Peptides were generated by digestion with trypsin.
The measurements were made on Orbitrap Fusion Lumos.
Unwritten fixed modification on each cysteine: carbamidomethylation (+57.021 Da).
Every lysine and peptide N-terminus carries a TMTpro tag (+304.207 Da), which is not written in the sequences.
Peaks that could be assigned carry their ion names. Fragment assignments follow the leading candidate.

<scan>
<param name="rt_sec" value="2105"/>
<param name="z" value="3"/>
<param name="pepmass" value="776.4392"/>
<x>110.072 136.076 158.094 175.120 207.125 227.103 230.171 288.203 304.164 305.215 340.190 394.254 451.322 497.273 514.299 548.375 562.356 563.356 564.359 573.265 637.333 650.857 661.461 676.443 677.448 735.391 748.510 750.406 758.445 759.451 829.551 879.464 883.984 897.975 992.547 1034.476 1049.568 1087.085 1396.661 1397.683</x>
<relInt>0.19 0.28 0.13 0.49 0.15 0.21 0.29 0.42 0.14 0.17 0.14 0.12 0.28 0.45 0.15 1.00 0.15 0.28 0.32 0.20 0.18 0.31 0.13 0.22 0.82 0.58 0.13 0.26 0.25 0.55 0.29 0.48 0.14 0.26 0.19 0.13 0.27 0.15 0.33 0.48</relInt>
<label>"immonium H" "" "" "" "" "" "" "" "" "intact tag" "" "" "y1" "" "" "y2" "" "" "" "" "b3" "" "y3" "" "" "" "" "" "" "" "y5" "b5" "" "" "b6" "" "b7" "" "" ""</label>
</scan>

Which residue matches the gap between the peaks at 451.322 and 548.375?
Delta = 97.053; match: proline (P) (residue mass 97.053).

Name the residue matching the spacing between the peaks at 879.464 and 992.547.
Observed difference: 113.083. Matching residue: leucine or isoleucine (L/I). Residue mass: 113.084.

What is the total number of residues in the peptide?
16 residues.

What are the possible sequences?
{"ACTLELGPHQSPALPK": 0.99}

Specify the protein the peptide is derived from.
FERM, ARHGEF and pleckstrin domain-containing protein 1 (Farp1, F8VPU2), residues 417 to 432.